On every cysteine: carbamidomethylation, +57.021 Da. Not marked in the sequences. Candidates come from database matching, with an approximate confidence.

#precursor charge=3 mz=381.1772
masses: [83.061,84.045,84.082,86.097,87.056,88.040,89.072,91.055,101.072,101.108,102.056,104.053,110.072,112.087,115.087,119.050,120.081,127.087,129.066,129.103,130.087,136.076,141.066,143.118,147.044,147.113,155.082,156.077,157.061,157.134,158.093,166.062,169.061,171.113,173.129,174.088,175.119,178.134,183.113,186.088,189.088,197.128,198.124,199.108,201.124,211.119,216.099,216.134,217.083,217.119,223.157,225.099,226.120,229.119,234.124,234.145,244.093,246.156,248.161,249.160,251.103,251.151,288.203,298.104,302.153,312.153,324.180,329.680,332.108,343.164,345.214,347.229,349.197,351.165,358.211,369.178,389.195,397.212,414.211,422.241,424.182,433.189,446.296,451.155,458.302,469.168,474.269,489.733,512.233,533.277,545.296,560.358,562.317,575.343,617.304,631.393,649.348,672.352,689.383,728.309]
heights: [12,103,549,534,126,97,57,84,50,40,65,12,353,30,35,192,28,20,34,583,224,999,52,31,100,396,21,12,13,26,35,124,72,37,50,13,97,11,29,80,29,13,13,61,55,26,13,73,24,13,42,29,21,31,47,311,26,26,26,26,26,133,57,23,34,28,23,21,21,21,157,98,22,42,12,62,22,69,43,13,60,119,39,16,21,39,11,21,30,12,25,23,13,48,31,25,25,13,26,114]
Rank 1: YIHSEDYSK
Match probability: 0.99
Mods: none | Formula: C51H72N12O18 | Precursor mass error: +0.9 ppm | Bond coverage: 7 of 8 | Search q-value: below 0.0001 | From protein: CD82 antigen (Cd82, P40237) | Organism: Mus musculus
Explained peaks:
147.113  y1
234.145  y2
397.212  y3
199.108  y3++
512.233  y4
728.309  y6
433.189  y7++
489.733  y8++
414.211  b3
129.103  y1-H2O
130.087  y1-NH3
216.134  y2-H2O
217.119  y2-NH3
424.182  y7-H2O++
249.160  a2
189.088  internal SE-CO
217.083  internal SE
223.157  internal IH-CO
225.099  internal HS
251.103  internal YS
251.151  internal IH
332.108  internal SED
469.168  internal HSED
84.045  imm. E-H2O
84.082  imm. K-NH3
86.097  imm. L/I
88.040  imm. D
101.108  imm. K
102.056  imm. E
110.072  imm. H
136.076  imm. Y

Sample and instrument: The sample was taken from Mus musculus. The study asks how glucose availability shapes the cargo of extracellular vesicles released by gastric cancer cells. GAN-KP mouse gastric cancer cells were cultured in normal glucose, high glucose or long-term high glucose (a model of chronic diabetes), and EVs from the conditioned media were profiled by proteomics and transcriptomics. Experimental condition: strain: GAN-KP gastric cancer cells; material: extracellular vesicles from conditioned medium. Digest: trypsin. Instrument for these spectra: Q Exactive.